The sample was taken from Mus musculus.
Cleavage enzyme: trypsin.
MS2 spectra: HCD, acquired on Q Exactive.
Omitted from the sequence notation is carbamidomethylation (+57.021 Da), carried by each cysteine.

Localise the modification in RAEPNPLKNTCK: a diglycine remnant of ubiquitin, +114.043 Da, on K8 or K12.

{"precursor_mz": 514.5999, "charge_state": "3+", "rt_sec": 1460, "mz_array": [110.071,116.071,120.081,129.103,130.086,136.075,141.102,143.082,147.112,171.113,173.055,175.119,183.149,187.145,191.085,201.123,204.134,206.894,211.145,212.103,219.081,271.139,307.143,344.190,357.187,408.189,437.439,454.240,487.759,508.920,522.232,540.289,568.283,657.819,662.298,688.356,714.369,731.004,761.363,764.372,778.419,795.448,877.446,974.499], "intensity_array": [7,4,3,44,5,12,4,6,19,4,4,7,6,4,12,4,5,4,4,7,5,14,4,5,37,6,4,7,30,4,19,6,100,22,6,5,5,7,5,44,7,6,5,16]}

The ions y1 at 147.112, y2 at 307.143 and y3 at 408.189 fit K8 and not K12. The peptide is RAEPNPLK(gg)NTCK, with the modification on K8.

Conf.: firm, 99%
Peak annotations:
y1: 147.11
y2: 307.14
y3: 408.19
y4: 522.23
y5: 764.37
y6: 877.45
y7: 974.50
y7++: 487.76
y10++: 657.82
b3: 357.19
b4: 454.24
b5: 568.28
b7: 778.42
y1-H2O: 129.10
y1-NH3: 130.09
a5: 540.29
precursor-NH3+++: 508.92
internal PL-CO: 183.15
internal PL: 211.15
internal PN: 212.10